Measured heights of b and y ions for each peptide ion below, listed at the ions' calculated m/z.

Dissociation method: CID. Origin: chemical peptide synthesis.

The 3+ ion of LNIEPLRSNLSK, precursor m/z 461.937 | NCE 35
147.113	10	y1+
228.134	270	b2+
234.145	20	y2+
341.218	50	b3+
352.706	10	y6++
457.775	150	y8++
470.261	10	b4+
522.296	450	y9++
578.838	999	y10++
619.349	20	b11++
635.859	529	y11++

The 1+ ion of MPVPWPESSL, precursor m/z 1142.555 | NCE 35
532.261	549	y5+
611.301	160	b5+
718.341	40	y6+
815.393	999	y7+
837.396	40	b7+
914.462	100	y8+
924.428	40	b8+
1011.515	170	y9+

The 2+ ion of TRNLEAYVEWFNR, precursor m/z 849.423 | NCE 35
258.156	26	b2+
289.162	53	y2+
343.185	92	b6++
372.199	66	b3+
424.717	26	b7++
436.230	66	y3+
474.251	39	b8++
485.283	66	b4+
507.246	250	y7++
538.772	26	b9++
542.764	26	y8++
607.285	26	y9++
614.326	408	b5+
622.310	999	y4+
631.812	53	b10++
663.828	26	y10++
685.363	158	b6+
705.346	92	b11++
720.849	39	y11++
751.352	171	y5+
762.367	39	b12++
798.900	66	y12++
947.495	210	b8+
1013.484	184	y7+
1076.537	828	b9+
1084.521	618	y8+
1213.564	197	y9+
1262.616	105	b10+
1326.648	92	y10+
1409.685	53	b11+
1440.691	250	y11+
1523.728	158	b12+

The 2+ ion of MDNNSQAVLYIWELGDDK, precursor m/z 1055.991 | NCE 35
377.167	30	y3+
434.188	150	y4+
475.161	20	b4+
547.272	120	y5+
562.193	30	b5+
569.774	20	y9++
676.315	190	y6+
690.251	40	b6+
711.369	20	y12++
761.288	50	b7+
775.398	10	y13++
860.357	140	b8+
862.394	899	y7+
875.936	10	y15++
932.957	20	y16++
973.441	240	b9+
975.478	609	y8+
990.471	20	y17++
1136.504	170	b10+
1138.542	919	y9+
1249.588	250	b11+
1251.626	999	y10+
1350.694	470	y11+
1421.731	420	y12+
1435.667	100	b12+
1549.790	130	y13+
1564.710	70	b13+
1636.822	120	y14+
1677.794	120	b14+
1734.816	20	b15+
1750.865	40	y15+
1849.843	40	b16+
1964.870	20	b17+

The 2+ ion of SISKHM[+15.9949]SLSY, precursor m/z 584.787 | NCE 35
182.081	40	y1+
201.123	80	b2+
269.113	160	y2+
288.155	20	b3+
350.676	20	b6++
382.197	20	y3+
394.192	40	b7++
416.250	10	b4+
450.734	150	b8++
469.229	20	y4+
484.729	470	y8++
494.250	240	b9++
541.271	20	y9++
553.309	999	b5+
616.265	30	y5+
700.345	220	b6+
753.324	80	y6+
787.377	160	b7+
881.419	30	y7+
900.461	170	b8+
968.451	220	y8+
987.493	30	b9+

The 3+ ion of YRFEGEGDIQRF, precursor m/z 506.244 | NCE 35
166.086	50	y1+
225.627	60	y3++
282.169	180	y4++
320.172	30	b2+
322.187	220	y2+
327.156	20	b5++
339.682	60	y5++
368.193	220	y6++
391.677	280	b6++
420.188	130	b7++
432.714	90	y7++
450.246	999	y3+
461.225	50	y8++
467.240	10	b3+
477.701	579	b8++
525.746	220	y9++
534.243	440	b9++
563.330	310	y4+
596.283	80	b4+
598.273	200	b10++
599.280	40	y10++
653.304	40	b5+
676.323	230	b11++
678.357	100	y5+
735.378	150	y6+
782.347	180	b6+
839.368	50	b7+
954.395	150	b8+
1067.479	10	b9+

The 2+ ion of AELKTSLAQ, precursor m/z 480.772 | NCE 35
147.076	228	y1+
201.087	445	b2+
218.114	239	y2+
314.171	141	b3+
315.676	54	b6++
324.190	22	y6++
331.198	76	y3+
372.219	22	b7++
380.732	98	y7++
407.737	380	b8++
418.230	76	y4+
442.266	141	b4+
445.253	119	y8++
519.277	217	y5+
543.314	65	b5+
630.346	185	b6+
647.372	445	y6+
743.430	434	b7+
760.456	923	y7+
814.467	999	b8+

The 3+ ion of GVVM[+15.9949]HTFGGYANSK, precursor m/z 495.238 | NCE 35
157.097	60	b2+
256.166	30	b3+
291.648	30	y5++
320.158	30	y6++
321.157	10	b6++
348.188	80	y3+
394.692	190	b7++
403.201	20	b4+
419.225	120	y4+
422.203	40	y8++
423.202	50	b8++
451.713	20	b9++
472.727	20	y9++
533.245	80	b10++
540.260	20	b5+
541.257	80	y10++
568.763	10	b11++
582.288	50	y5+
614.774	340	y11++
639.310	70	y6+
641.308	30	b6+
664.309	999	y12++
696.331	310	y7+
788.376	50	b7+
843.400	20	y8+
845.397	20	b8+
902.419	10	b9+

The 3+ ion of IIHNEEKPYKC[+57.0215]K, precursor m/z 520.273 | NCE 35
227.175	60	b2+
307.143	20	y2+
348.181	70	y5++
364.234	60	b3+
412.228	110	y6++
432.732	30	b7++
435.238	10	y3+
476.750	110	y7++
478.277	20	b4+
598.302	120	y4+
607.320	80	b5+
626.838	30	b10++
666.822	999	y10++
695.354	130	y5+
706.853	20	b11++
723.364	120	y11++
736.362	110	b6+
864.457	30	b7+

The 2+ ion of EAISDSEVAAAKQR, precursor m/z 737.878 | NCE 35
303.178	155	y2+
314.171	44	b3+
401.203	67	b4+
431.272	266	y3+
480.267	244	y9++
502.310	466	y4+
516.230	67	b5+
537.781	89	y10++
573.347	599	y5+
581.297	577	y11++
603.262	44	b6+
637.839	555	y12++
644.384	999	y6+
673.357	244	y13++
743.452	400	y7+
831.373	89	b8+
872.495	266	y8+
902.410	44	b9+
959.527	577	y9+
973.447	44	b10+
1044.484	67	b11+
1074.554	266	y10+
1161.586	488	y11+
1274.670	44	y12+
1300.638	44	b13+